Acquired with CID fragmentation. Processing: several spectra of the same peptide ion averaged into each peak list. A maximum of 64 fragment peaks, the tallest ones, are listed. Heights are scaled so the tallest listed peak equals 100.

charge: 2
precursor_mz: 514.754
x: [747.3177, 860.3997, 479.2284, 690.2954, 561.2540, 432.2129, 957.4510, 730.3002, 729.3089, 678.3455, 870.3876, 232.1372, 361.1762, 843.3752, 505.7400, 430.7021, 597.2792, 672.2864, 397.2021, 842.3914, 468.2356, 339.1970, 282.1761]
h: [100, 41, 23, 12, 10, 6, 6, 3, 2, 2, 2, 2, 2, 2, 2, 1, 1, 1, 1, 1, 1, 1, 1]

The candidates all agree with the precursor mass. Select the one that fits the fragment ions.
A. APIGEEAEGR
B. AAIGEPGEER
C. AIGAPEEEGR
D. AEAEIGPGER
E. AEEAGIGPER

APIGEEAEGR, labeled A. Ion types: b and y; matched: 14 for A, 2 for B, 4 for C, 3 for D and 2 for E.

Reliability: 99%
Peak identities: y2 at 232.1372; b3 at 282.1761; b4 at 339.1970; y3 at 361.1762; PIGE internal at 397.2021; y8(2+) at 430.7021; y4 at 432.2129; b5 at 468.2356; y9(2+) at 479.2284; precursor-H2O(2+) at 505.7400; y5 at 561.2540; b6 at 597.2792; y6-H2O at 672.2864; y6 at 690.2954; y7-H2O at 729.3089; y7 at 747.3177; y8-H2O at 842.3914; y8-NH3 at 843.3752; y8 at 860.3997; y9 at 957.4510